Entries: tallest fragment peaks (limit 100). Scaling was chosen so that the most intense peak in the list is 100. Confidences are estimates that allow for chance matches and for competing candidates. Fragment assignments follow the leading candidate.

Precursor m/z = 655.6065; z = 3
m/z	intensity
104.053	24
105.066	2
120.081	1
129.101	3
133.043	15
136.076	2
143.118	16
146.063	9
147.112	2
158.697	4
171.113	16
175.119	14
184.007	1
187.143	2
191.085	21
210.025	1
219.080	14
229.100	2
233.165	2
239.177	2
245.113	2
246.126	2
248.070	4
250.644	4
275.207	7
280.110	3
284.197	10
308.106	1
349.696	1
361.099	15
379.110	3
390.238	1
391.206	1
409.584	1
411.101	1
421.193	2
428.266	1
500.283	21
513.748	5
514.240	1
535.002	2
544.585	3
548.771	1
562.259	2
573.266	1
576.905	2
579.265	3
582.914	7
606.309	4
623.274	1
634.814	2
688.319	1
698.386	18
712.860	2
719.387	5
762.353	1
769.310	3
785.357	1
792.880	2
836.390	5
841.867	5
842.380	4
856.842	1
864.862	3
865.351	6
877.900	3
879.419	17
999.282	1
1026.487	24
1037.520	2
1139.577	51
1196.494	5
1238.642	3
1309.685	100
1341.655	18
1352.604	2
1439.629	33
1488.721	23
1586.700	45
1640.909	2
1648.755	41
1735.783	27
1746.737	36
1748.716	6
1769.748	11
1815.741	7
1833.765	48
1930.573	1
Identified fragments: 175.119 y1 +R, 500.283 y4 +PLD, 250.644 y4++, 698.386 y6 +PT, 349.696 y6++, 1196.494 y10, 1352.604 y11 +R, 1439.629 y12 +S, 1586.700 y13 +F, 1746.737 y14 +C(+57.02), 582.914 y14+++, 1833.765 y15 +S, 219.080 b2 +MS, 379.110 b3 +C(+57.02), 769.310 b6 +FSR, 1341.655 y12-H3PO4, 1488.721 y13-H3PO4, 1648.755 y14-H3PO4, 864.862 y14-H2O++, 865.351 y14-NH3++, 1735.783 y15-H3PO4, 1815.741 y15-H2O, 361.099 b3-H2O, 191.085 a2, 248.070 int SC(+57.02), 280.110 int C(+57.02)F-CO, 308.106 int C(+57.02)F, 391.206 int FSR, 104.053 immonium M, 120.081 immonium F, 133.043 immonium C(cam)
Peptide call: MSC(+57.02)FSRPSM(+15.99)S(+79.97)PTPLDR (prob. 85%); alternatively MSC(+57.02)FSRPS(+79.97)M(+15.99)SPTPLDR (prob. 10%)
Same sequence; the site is what is uncertain.
Molecular formula: C77H126N23O29PS3
Explained intensity: 56%
From protein: Serine/arginine repetitive matrix protein 2 (SRRM2, Q9UQ35)
Protein's organism: Homo sapiens
Precursor neutral mass: 1963.798 Da
Order not shown by the fragments: P7-S10, P11-T12, P13-D15

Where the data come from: Derived from Homo sapiens. The enzyme used for digestion was trypsin. Instrument | Q Exactive Plus. Fragment peaks have been charge-reduced to 1+ wherever their charge could be determined.